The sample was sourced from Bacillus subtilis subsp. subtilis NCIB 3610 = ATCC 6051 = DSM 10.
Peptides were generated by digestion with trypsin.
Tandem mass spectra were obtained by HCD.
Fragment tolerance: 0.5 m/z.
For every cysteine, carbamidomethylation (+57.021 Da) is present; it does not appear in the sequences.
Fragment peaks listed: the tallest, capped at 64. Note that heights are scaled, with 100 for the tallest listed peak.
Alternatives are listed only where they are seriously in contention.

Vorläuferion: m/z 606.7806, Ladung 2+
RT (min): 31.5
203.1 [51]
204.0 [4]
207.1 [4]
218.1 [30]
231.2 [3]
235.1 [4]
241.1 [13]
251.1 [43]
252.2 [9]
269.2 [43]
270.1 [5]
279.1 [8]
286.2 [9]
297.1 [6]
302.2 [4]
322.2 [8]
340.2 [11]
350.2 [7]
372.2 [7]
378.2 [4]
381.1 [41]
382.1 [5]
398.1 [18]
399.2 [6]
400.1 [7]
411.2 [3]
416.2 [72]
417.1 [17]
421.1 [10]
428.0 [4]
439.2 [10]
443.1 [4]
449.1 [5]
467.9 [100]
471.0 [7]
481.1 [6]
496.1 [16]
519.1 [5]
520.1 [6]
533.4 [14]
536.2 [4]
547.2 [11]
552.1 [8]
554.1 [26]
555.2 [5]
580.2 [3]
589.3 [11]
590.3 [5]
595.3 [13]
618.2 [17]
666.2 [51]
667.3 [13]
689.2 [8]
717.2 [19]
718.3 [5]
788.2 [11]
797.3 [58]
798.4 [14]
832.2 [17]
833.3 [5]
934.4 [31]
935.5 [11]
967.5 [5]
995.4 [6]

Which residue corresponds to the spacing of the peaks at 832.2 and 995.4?
With a residue mass of 163.1, tyrosine (Y) matches the gap of 163.2.

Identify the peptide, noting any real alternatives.
FMHMAVDYAK
How sure: 99%

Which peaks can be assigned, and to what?
ion	m/z
y2	218.1
y3	381.1
y4	496.1
y5	595.3
y6	666.2
y7	797.3
y8	934.4
y8^2	467.9
y9^2	533.4
b2	279.1
b3	416.2
b4	547.2
b5	618.2
b6	717.2
b7	832.2
b8	995.4
b3-H2O	398.1
a2	251.1
a4	519.1
y3+i	382.1
b3+i	417.1
y6+i	667.3
b6+i	718.3
y7+i	798.4
b7+i	833.3
y8+i	935.5

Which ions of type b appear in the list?
b2, b3, b4, b5, b6, b7 and b8.

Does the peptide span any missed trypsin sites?
It has none.